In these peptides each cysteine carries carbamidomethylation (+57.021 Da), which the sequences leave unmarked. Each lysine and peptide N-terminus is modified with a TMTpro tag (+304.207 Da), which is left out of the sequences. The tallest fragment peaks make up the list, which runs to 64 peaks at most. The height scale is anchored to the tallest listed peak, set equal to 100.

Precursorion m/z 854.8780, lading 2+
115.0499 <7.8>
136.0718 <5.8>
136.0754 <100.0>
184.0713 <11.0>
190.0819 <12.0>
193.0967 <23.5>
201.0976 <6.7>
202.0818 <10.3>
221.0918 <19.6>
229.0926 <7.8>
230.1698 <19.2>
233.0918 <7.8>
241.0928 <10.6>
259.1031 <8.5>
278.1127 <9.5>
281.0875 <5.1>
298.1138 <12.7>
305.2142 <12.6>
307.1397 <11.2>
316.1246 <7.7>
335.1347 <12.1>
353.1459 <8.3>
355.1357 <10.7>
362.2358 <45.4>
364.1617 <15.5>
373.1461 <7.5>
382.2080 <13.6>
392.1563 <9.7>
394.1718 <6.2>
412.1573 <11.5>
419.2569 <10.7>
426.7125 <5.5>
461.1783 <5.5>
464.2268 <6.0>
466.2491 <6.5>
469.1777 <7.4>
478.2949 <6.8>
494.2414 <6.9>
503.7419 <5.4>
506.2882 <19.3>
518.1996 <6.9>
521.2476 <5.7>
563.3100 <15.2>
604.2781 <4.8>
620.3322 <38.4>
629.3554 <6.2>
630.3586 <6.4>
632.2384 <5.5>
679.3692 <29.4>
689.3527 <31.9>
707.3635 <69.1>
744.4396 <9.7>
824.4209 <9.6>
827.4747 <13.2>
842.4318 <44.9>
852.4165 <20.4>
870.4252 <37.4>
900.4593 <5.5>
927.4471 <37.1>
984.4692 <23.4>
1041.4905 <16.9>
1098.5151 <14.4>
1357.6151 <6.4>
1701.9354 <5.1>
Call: GGSGGSYGGGGSGGGYGGG (near certain)
Mass error: +0.3 ppm
Intensity explained: 71%
Protein match: Keratin, type I cytoskeletal 9 (KRT9, P35527)
Protein's organism: Homo sapiens
Annotation:
115.0499 <7.8> y(2)-H2O
136.0718 <5.8> ?
136.0754 <100.0> immonium Y
184.0713 <11.0> int. GSG-H2O
190.0819 <12.0> y(3)
193.0967 <23.5> int. YG-CO
201.0976 <6.7> ?
202.0818 <10.3> int. GSG
221.0918 <19.6> int. YG
229.0926 <7.8> int. GGGG
230.1698 <19.2> ?
233.0918 <7.8> ?
241.0928 <10.6> ?
259.1031 <8.5> int. GSGG
278.1127 <9.5> int. YGG
281.0875 <5.1> ?
298.1138 <12.7> ?
305.2142 <12.6> whole tag
307.1397 <11.2> ?
316.1246 <7.7> ?
335.1347 <12.1> y(4)-H2O
353.1459 <8.3> y(4)
355.1357 <10.7> ?
362.2358 <45.4> b(1)
364.1617 <15.5> ?
373.1461 <7.5> ?
382.2080 <13.6> ?
392.1563 <9.7> ?
394.1718 <6.2> ?
412.1573 <11.5> ?
419.2569 <10.7> b(2)
426.7125 <5.5> ?
461.1783 <5.5> ?
464.2268 <6.0> ?
466.2491 <6.5> ?
469.1777 <7.4> ?
478.2949 <6.8> a(3)
494.2414 <6.9> ?
503.7419 <5.4> ?
506.2882 <19.3> b(3)
518.1996 <6.9> ?
521.2476 <5.7> ?
563.3100 <15.2> b(4)
604.2781 <4.8> ?
620.3322 <38.4> b(5)
629.3554 <6.2> ?
630.3586 <6.4> ?
632.2384 <5.5> ?
679.3692 <29.4> a(6)
689.3527 <31.9> b(6)-H2O
707.3635 <69.1> b(6)
744.4396 <9.7> ?
824.4209 <9.6> ?
827.4747 <13.2> ?
842.4318 <44.9> a(7)
852.4165 <20.4> b(7)-H2O
870.4252 <37.4> b(7)
900.4593 <5.5> ?
927.4471 <37.1> b(8)
984.4692 <23.4> b(9)
1041.4905 <16.9> b(10)
1098.5151 <14.4> b(11)
1357.6151 <6.4> ?
1701.9354 <5.1> ?

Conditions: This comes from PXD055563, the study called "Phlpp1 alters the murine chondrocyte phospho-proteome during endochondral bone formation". Derived from Mus musculus. Sample conditions: material: chondrocytes; extract: total protein (unenriched); fraction: 04. Enzymatic digestion was performed using trypsin. The peptides were measured on Orbitrap Fusion Lumos.